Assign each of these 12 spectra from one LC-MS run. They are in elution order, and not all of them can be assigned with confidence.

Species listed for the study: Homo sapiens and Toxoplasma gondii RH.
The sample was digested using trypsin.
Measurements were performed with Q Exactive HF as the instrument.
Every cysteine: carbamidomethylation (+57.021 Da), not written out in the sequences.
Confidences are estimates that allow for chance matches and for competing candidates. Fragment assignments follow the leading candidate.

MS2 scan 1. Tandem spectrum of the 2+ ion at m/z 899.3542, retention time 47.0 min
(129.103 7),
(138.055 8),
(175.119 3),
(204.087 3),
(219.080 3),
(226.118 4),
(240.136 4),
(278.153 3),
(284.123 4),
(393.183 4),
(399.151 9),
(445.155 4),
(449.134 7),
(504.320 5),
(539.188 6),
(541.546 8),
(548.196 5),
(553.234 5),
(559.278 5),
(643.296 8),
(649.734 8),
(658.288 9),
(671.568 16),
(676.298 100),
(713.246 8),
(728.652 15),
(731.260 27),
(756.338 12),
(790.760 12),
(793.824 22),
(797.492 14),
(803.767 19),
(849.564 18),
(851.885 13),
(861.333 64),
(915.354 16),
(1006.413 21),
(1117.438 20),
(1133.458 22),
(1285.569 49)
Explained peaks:
ion	m/z
y2	278.153
y3	393.183
y6	676.298
y9	1006.413
b2	219.080
b4	449.134
b5	548.196
y1-H2O	129.103
y6-H2O	658.288
y10-NH3	1117.438
internal-PAD	284.123
internal-PADD	399.151
internal-DDVD	445.155
Ranking:
1. AM(ox)DDVDQDSQPADDMK with an M+1 precursor, probability 90%
Calculated monoisotopic mass: 1795.6877 Da; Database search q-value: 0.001; Neutral mass: 1796.694 Da (M+1 peak)

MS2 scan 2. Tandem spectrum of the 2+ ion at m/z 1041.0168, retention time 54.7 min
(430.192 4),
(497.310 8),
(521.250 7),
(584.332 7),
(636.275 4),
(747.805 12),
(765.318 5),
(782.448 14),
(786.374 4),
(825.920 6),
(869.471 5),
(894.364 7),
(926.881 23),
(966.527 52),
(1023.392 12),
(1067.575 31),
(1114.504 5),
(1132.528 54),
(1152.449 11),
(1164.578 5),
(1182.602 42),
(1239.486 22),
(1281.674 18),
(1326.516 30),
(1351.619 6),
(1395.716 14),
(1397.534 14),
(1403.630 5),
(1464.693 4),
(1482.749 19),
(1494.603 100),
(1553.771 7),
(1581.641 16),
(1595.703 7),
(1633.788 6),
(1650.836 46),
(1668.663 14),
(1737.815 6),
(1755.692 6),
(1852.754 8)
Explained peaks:
ion	m/z
y5	497.310
y8	782.448
y9	869.471
y10	966.527
y11	1067.575
y12	1182.602
y13	1281.674
y14	1395.716
y15	1482.749
y16	1553.771
y17	1650.836
y17^2+	825.920
b5	430.192
b12	1114.504
y12-H2O	1164.578
Ranking:
1. SPSASPASNVDTPSPTSPVGPK with an M+1 precursor, probability 99%
Calculated monoisotopic mass: 2079.0120 Da; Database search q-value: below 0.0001; Neutral mass: 2080.019 Da (M+1 peak)

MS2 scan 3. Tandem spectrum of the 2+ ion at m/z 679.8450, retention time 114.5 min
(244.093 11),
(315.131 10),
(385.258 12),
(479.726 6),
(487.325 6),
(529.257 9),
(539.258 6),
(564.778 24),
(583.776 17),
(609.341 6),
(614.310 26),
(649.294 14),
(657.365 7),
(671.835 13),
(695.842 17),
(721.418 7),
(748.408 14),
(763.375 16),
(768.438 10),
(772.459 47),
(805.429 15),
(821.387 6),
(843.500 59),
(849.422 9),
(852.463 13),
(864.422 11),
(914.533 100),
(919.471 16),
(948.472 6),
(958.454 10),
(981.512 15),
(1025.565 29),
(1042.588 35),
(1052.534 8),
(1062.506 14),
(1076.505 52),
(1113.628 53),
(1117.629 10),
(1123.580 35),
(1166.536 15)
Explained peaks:
ion	m/z
y6	721.418
y7	852.463
y8	981.512
y9	1052.534
y10	1123.580
Ranking:
1. YAAAEMLYAVQK with an M+1 precursor, probability 90%
Calculated monoisotopic mass: 1356.6748 Da; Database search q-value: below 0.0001; Neutral mass: 1357.675 Da (M+1 peak)

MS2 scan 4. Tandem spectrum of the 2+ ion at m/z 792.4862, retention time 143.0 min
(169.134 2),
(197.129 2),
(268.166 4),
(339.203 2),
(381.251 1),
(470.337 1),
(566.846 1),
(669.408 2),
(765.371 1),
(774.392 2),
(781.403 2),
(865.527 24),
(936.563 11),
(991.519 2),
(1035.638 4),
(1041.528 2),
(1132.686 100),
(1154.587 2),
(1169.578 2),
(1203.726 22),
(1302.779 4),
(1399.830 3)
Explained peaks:
ion	m/z
y7	669.408
y9	865.527
y10	936.563
y11	1035.638
y12	1132.686
y12^2+	566.846
y13	1203.726
y14	1302.779
y15	1399.830
b4	381.251
internal-PV-CO	169.134
internal-PV	197.129
internal-APV	268.166
internal-APVA	339.203
Ranking:
1. LAPVAPVAPVGLAGPVR, probability 99%
Calculated monoisotopic mass: 1582.9559 Da; Precursor mass error: +1.2 ppm; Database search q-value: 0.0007; Neutral mass: 1582.958 Da

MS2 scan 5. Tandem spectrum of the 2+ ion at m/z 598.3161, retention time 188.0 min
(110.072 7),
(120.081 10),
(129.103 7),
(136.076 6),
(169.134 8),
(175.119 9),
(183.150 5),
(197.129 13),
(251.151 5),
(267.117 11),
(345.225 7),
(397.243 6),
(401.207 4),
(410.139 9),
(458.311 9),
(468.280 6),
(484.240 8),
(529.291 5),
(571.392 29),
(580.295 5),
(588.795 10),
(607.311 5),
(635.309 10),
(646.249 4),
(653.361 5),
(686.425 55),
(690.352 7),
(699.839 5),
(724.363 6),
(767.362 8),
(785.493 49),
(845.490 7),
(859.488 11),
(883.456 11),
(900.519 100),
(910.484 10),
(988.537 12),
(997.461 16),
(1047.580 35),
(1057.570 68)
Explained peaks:
ion	m/z
y1	175.119
y3	345.225
y4	458.311
y5	571.392
y6	686.425
y7	785.493
y8	900.519
y9	1047.580
b3	410.139
a2	267.117
imm F	120.081
Ranking:
1. M(ox)FDVDIIGLR with an M+1 precursor, probability 99%
Calculated monoisotopic mass: 1193.6114 Da; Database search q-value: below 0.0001; Neutral mass: 1194.618 Da (M+1 peak)

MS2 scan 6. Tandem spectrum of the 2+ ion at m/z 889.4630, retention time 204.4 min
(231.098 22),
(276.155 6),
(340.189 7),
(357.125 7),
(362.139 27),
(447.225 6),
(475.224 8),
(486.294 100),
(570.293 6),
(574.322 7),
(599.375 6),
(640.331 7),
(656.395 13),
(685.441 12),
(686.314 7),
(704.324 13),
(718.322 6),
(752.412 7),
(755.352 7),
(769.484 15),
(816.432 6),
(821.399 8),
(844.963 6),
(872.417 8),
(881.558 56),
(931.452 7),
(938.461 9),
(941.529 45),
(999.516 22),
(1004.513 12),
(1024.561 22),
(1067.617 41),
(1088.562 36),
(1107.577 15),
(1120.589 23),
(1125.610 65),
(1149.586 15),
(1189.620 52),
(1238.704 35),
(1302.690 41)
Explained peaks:
ion	m/z
y2	276.155
y4	486.294
y5	599.375
y6	656.395
y7	769.484
y9	941.529
y10	1088.562
y11	1189.620
y12	1302.690
b2	231.098
b3	362.139
b4	475.224
y10-CH4SO	1024.561
y11-CH4SO	1125.610
y12-CH4SO	1238.704
b5-H2O	570.293
a4	447.225
internal-PIE	340.189
Ranking:
1. TEMLLTM(ox)GDLGLPIEK with an M+1 precursor, probability 99%
Calculated monoisotopic mass: 1775.9049 Da; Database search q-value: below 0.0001; Neutral mass: 1776.911 Da (M+1 peak)

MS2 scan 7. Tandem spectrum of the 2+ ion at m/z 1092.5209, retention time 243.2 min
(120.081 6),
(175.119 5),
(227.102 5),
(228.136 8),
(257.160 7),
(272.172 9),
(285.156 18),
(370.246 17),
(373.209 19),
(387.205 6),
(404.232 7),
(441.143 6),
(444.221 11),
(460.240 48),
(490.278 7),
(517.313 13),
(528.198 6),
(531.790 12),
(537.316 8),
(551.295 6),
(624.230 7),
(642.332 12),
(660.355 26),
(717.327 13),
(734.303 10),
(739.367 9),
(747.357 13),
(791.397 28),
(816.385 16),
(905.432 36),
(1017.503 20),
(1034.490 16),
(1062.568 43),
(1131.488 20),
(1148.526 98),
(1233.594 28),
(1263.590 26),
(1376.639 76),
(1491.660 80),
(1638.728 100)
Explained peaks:
ion	m/z
y3	373.209
y4	460.240
y6	660.355
y7	791.397
y8	905.432
y9	1034.490
y10	1148.526
y12	1376.639
y13	1491.660
y14	1638.728
b3	228.136
b4	285.156
y10-NH3	1131.488
b10-H2O	1017.503
a4	257.160
internal-PE	227.102
imm F	120.081
Ranking:
1. GIGGIFFDDLNENMTVSPEK with an M+1 precursor, probability 99%
Calculated monoisotopic mass: 2182.0252 Da; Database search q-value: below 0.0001; Neutral mass: 2183.027 Da (M+1 peak)

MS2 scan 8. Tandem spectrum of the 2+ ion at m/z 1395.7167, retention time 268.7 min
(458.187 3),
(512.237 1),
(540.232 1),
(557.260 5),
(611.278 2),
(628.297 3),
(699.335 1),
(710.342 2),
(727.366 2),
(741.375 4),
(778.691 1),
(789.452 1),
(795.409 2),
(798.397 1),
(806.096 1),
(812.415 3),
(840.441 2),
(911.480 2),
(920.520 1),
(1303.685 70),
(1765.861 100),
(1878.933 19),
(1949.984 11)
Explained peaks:
ion	m/z
y6	789.452
y7	920.520
y11	1303.685
y15	1765.861
y16	1878.933
y17	1949.984
b4	458.187
b5	557.260
b7	727.366
b8	840.441
b9	911.480
b5-NH3	540.232
b7-NH3	710.342
Ranking:
1. VDENVVAIALPYSDPNTAMYIIQPR with an M+1 precursor, probability 90%
Calculated monoisotopic mass: 2788.4106 Da; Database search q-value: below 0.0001; Neutral mass: 2789.419 Da (M+1 peak)

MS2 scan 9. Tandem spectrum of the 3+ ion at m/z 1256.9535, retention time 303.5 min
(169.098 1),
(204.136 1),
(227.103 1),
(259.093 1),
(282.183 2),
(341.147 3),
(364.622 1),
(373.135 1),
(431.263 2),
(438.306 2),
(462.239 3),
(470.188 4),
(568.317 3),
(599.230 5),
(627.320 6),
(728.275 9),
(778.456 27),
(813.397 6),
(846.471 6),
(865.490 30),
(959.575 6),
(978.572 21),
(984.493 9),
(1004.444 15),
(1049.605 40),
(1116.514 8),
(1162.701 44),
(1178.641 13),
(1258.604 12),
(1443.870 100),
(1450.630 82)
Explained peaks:
ion	m/z
y2	204.136
y4	431.263
y5	568.317
y7	778.456
y8	865.490
y9	978.572
y10	1049.605
y11	1162.701
y14	1443.870
b6	627.320
b7	813.397
b10	1116.514
b13	1450.630
internal-PA	169.098
internal-PE	227.103
internal-EE	259.093
internal-PAI	282.183
internal-NPE	341.147
internal-ENE	373.135
internal-PENE	470.188
internal-PENEE	599.230
internal-PENEEE	728.275
Ranking:
1. FTIGHAWTSDYGNPENEEEFPAILAISPLHNIGK with an M+1 precursor, probability 80%
2. FTIGHAWTSDYGNPEN(deam)EEEFPAILAISPLHNIGK, probability 5%
Neutral mass: 3767.839 Da (M+1 peak)

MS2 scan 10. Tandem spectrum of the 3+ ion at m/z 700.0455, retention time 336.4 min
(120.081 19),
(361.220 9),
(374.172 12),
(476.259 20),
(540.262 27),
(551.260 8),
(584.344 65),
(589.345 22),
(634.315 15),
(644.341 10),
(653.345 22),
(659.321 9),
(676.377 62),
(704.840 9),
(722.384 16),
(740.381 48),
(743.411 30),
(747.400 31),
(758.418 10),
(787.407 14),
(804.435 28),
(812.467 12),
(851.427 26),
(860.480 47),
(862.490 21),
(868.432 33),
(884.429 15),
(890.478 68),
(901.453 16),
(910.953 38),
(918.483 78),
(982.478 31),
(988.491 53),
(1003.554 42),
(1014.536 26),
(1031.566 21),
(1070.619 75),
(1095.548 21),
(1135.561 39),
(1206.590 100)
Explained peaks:
ion	m/z
y4	540.262
y5	653.345
y6	740.381
y7	868.432
y8	982.478
y9	1095.548
b5	644.341
b6	743.411
b7	890.478
b8	1003.554
y4-CH4SO	476.259
y5-CH4SO	589.345
y6-CH4SO	676.377
y7-CH4SO	804.435
y8-CH4SO	918.483
y9-CH4SO	1031.566
imm F	120.081
Ranking:
1. SW(diox)KPLVFILNQSLAM(ox)FR, probability 85%
Calculated monoisotopic mass: 2097.1081 Da; Precursor mass error: +3.1 ppm; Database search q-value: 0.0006; Neutral mass: 2097.115 Da

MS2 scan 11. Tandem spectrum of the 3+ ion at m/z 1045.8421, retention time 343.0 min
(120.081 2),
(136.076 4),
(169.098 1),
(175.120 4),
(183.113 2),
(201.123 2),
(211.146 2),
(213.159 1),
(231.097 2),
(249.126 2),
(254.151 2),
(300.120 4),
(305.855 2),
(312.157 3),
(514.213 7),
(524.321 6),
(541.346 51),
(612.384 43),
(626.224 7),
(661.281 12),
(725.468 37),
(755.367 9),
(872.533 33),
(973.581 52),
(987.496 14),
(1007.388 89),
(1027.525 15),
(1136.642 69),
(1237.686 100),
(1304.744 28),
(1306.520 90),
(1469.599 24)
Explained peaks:
ion	m/z
y1	175.120
y5	541.346
y6	612.384
y7	725.468
y8	872.533
y9	973.581
y10	1136.642
y11	1237.686
b5	514.213
b6	661.281
b10	1007.388
b13	1306.520
b14	1469.599
y5-NH3	524.321
internal-AP	169.098
internal-VT-H2O	183.113
internal-VT	201.123
internal-VL	213.159
internal-TE	231.097
internal-PGV	254.151
internal-DPS	300.120
imm F	120.081
imm Y	136.076
Ranking:
1. TPDAEFSSGDPSDYVTEVTYTFLAPGVLR with an M+1 precursor, probability 90%
Calculated monoisotopic mass: 3133.4768 Da; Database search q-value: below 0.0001; Neutral mass: 3134.504 Da (M+1 peak)

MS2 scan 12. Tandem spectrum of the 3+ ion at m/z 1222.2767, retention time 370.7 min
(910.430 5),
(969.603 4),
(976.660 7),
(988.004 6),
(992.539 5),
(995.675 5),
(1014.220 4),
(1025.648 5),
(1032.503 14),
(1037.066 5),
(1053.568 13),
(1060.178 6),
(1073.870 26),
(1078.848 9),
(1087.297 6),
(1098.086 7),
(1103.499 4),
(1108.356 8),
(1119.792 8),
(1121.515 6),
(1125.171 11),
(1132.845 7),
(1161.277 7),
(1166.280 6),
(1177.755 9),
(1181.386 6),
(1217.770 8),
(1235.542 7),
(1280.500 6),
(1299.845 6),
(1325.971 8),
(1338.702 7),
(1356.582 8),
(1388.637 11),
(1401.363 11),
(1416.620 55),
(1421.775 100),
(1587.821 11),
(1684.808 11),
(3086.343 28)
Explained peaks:
ion	m/z
y9	1053.568
y13	1421.775
y25^2+	1338.702
b13	1416.620
a13	1388.637
Ranking:
1. DTATQEGREEEAVPGLSPDFLPASLSSSFFPLLR with an M+1 precursor, probability 60%
Neutral mass: 3663.808 Da (M+1 peak)